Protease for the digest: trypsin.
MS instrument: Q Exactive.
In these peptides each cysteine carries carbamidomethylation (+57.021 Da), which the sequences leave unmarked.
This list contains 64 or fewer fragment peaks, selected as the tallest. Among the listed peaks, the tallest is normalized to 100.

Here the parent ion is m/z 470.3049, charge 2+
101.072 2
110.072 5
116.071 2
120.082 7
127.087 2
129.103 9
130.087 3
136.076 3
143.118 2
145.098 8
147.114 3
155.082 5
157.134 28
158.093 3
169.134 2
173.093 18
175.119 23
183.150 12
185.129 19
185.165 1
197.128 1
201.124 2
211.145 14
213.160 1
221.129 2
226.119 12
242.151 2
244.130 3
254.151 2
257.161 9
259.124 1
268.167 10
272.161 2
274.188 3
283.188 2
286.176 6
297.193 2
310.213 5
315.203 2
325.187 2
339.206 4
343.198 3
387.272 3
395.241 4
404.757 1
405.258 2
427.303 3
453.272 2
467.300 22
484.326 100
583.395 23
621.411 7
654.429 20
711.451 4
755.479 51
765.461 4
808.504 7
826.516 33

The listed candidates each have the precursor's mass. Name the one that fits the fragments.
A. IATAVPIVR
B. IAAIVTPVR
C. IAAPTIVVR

Chosen: A (IATAVPIVR). Looking at matched b and y ions, we get 10 for A, 6 for B and 5 for C.

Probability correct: 0.99
Identified fragments: 175.119 y1, 274.188 y2, 387.272 y3, 484.326 y4, 583.395 y5, 654.429 y6, 755.479 y7, 826.516 y8, 185.129 b2, 286.176 b3, 158.093 y1-NH3, 257.161 y2-NH3, 467.300 y4-NH3, 808.504 y8-H2O, 404.757 y8-H2O 2+, 268.167 b3-H2O, 339.206 b4-H2O, 157.134 a2, 145.098 internal-AT-CO, 155.082 internal-AT-H2O, 169.134 internal-VP-CO, 173.093 internal-AT, 183.150 internal-PI-CO, 185.165 internal-IV-CO, 197.128 internal-VP, 211.145 internal-PI, 213.160 internal-IV, 226.119 internal-ATA-H2O, 244.130 internal-ATA, 254.151 internal-TAV-H2O, 272.161 internal-TAV, 310.213 internal-VPI, 343.198 internal-ATAV